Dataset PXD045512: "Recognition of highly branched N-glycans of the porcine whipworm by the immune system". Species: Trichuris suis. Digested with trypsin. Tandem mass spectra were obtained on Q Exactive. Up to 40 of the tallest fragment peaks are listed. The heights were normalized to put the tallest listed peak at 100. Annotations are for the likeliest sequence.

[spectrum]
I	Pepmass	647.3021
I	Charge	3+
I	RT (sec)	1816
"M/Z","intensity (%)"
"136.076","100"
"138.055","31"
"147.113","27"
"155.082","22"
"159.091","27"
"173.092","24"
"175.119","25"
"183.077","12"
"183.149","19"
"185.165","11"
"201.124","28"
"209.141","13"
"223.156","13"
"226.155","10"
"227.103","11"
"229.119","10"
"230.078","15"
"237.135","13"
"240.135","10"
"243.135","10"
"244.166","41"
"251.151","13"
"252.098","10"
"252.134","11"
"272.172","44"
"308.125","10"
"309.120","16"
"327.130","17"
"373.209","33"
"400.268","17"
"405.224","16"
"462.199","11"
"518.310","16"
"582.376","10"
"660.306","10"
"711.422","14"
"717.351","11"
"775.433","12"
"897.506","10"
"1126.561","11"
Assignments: 136.076 = imm Y; 159.091 = imm W; 173.092 = a2; 175.119 = y1; 183.077 = b2-18; 272.172 = y2; 308.125 = internal-SGY; 327.130 = b4-18; 400.268 = y3; 582.376 = y5-64; 660.306 = y10(2+); 1126.561 = y9-64
Plausible peptides:
1. EASGYLENDWEM(ox)VKPR	90%
Modified residues: oxidation on M12; Molecular formula: C84H126N22O29S; Monoisotopic mass: 1938.8782 Da; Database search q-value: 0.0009; Source protein: Calreticulin (M513_04102, A0A085NG03); Protein's organism: Trichuris suis; Observed mass: 1938.884 Da; Residues whose order the peaks leave open: E1-L6, E7-V13